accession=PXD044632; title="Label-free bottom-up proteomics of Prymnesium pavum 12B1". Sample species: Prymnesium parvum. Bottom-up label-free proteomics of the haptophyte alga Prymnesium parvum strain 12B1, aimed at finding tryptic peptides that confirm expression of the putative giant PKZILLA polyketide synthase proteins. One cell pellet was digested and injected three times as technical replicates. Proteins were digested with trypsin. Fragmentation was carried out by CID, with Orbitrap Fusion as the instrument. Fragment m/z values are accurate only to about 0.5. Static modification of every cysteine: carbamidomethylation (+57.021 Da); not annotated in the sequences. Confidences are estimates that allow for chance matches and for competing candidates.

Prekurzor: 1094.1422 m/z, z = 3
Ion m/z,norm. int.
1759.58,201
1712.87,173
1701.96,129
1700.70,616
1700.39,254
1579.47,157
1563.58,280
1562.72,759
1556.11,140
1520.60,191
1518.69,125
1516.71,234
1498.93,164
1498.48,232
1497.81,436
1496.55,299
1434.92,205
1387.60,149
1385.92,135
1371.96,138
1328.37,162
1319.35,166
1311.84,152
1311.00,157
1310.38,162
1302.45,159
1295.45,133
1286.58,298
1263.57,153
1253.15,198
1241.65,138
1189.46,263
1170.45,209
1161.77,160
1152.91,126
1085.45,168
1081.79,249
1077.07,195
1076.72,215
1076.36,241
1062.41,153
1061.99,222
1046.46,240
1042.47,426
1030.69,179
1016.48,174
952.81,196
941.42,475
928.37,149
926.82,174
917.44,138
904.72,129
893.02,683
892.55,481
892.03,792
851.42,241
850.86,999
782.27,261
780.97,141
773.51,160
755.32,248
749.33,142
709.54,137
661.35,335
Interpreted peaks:
755.32 y6
941.42 y7 +W
1042.47 y8 +T
1286.58 y10 +DE
1387.60 y11 +T
1516.71 y12 +E
661.35 b5
1076.36 b9
1189.46 b10 +L
1170.45 b20++
1263.57 b21++ +W
1328.37 b22++ +E
850.86 y13-H2O++
1253.15 y21-H2O++
1046.46 y17++ or b18-H2O++
1562.72 b14 or y26++
Best candidate: RPDYEPGNFLGTSQW(ox)ETDETWESYQTK (prob. 70%)
Observed mass: 3279.405 Da